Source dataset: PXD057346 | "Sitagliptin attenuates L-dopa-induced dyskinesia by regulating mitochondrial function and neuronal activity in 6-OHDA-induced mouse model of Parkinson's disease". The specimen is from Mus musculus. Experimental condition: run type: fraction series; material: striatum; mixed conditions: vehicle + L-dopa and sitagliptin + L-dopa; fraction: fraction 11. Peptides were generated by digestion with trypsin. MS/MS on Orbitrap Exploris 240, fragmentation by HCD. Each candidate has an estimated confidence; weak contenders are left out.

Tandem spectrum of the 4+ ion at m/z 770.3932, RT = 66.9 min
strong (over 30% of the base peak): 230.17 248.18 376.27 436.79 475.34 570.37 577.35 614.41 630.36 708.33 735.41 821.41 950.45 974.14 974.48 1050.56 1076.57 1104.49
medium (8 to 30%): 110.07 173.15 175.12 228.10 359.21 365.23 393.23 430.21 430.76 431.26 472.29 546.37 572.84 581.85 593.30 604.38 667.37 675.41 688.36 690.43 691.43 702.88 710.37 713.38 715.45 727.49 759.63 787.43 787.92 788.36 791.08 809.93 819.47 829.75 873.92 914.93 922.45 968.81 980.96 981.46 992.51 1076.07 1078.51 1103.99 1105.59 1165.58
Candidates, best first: {"(tmt)-YAEDLEQPERDVATNMDQIRVK(tmt)": 0.99}
Elemental formula: C126[13C]8H218N34[15N]2O44S; Calculated monoisotopic mass: 3077.5857 Da; Precursor mass error: -13.6 ppm; Explained intensity: 45%; Protein: SAM and SH3 domain-containing protein 1 (Sash1, P59808); Position in protein: 1113-1134; Species: Mus musculus; Neutral mass: 3077.544 Da
Assignments: 376.27 (y1), 475.34 (y2), 436.79 (y5(2+)), 667.37 (y9(2+)), 702.88 (y10(2+)), 809.93 (y12(2+)), 710.37 (y16(3+)), 791.08 (y18(3+)), 393.23 (b1), 593.30 (b3), 708.33 (b4), 821.41 (b5), 950.45 (b6), 1078.51 (b7), 788.36 (b11(2+)), 980.96 (b15(2+)), 1103.99 (b17(2+)), 614.41 (y3-NH3), 727.49 (y4-NH3), 992.51 (y15-NH3(2+)), 914.93 (b14-H2O(2+)), 365.23 (a1), 922.45 (a6), 230.17 (cleaved tag), 981.46 (b15(2+) 13C), 1104.49 (b17(2+) 13C)